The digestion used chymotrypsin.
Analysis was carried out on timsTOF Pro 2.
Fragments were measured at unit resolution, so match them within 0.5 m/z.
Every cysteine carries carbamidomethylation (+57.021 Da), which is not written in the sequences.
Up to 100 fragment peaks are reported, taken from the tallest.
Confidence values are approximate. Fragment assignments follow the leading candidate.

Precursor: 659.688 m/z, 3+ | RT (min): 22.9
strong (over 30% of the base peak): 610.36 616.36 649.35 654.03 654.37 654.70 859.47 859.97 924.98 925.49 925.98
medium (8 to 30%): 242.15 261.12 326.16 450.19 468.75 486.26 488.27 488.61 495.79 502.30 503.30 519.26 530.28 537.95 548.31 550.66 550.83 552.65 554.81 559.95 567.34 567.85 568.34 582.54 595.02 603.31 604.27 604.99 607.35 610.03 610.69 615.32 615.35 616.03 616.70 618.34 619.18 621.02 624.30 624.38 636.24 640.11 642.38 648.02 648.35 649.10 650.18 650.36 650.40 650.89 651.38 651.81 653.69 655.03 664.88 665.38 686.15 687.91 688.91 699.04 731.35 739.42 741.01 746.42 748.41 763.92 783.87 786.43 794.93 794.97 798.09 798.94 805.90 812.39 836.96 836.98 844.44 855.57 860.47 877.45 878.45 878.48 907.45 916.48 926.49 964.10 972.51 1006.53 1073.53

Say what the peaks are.
242.15 b2-H2O, 488.27 b4, 503.30 y8^2, 530.28 y4-H2O or y13^3, 548.31 y4, 550.83 b9^2, 567.34 y9^2, 603.31 b5, 610.36 b15^3, 649.35 y5, 650.18 y5 M+1, 654.03 precursor-H2O^3, 664.88 b11^2, 687.91 y11^2, 731.35 b6, 748.41 y6, 794.93 y13^2, 844.44 b7, 859.47 y14^2, 877.45 y7, 878.45 y7 M+1, 924.98 y15^2, 972.51 b8

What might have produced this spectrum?
KMEVDQLKKEVTLERM, probability 99%

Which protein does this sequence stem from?
Guanine nucleotide-binding protein G(T) subunit gamma-T1 (GNGT1, P63211), residues 16 to 31.

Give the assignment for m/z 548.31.
That's y4 at m/z 548.31, in other words the last 4 residues (LERM), charge 1+.

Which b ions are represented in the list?
b4, b5, b6, b7, b8, b9, b11 and b15.